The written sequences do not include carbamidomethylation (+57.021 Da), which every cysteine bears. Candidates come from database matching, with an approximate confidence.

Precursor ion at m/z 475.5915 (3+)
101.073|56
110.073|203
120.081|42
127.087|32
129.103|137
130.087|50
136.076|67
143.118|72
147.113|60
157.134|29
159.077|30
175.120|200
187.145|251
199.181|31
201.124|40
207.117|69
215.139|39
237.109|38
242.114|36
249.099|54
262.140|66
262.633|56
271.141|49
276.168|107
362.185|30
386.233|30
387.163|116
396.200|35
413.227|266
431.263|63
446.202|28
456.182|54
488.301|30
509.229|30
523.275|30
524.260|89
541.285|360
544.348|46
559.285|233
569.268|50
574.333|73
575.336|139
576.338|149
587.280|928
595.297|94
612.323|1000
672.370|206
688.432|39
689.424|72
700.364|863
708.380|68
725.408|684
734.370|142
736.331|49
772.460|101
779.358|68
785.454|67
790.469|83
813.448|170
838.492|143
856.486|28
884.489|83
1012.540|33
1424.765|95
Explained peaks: 175.120 = y(1)+ +R, 276.168 = y(2)+ +T, 413.227 = y(3)+ +H, 207.117 = y(3)++, 541.285 = y(4)+ +Q, 612.323 = y(5)+ +A, 725.408 = y(6)+ +L, 838.492 = y(7)+ +L, 387.163 = b(3)+ +RDD, 587.280 = b(5)+ +SI, 700.364 = b(6)+ +L, 813.448 = b(7)+ +L, 884.489 = b(8)+ +A, 1012.540 = b(9)+ +Q, 396.200 = y(3)-NH3+, 523.275 = y(4)-H2O+, 524.260 = y(4)-NH3+, 262.140 = y(4)-H2O++, 262.633 = y(4)-NH3++, 595.297 = y(5)-NH3+, 708.380 = y(6)-NH3+, 456.182 = b(4)-H2O+, 569.268 = b(5)-H2O+, 559.285 = a(5)+, 672.370 = a(6)+, 785.454 = a(7)+, 856.486 = a(8)+, 1424.765 = parent+, 201.124 = int. SI, 110.073 = imm. H
Possible identities:
- RDDSILLAQHTR (prob. 0.99)
Calculated mass: 1423.7532 Da
Intensity explained: 74%
Bonds covered: 8 of 11
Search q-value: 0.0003
Observed mass: 1423.753 Da
Residues whose order the peaks leave open: R1-D3, S4-I5

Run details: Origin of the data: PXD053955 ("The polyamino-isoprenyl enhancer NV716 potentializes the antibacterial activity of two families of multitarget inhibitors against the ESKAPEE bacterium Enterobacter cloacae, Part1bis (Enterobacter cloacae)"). Derived from Enterobacter cloacae. Sample conditions: strain: ATCC 23355; material: cell lysate; extract: streptavidin enrichment of click-labelled proteins. Proteins were subjected to digestion with trypsin. The data come from Q Exactive Plus. Fragments with a clear isotope pattern were recalculated as singly charged ions.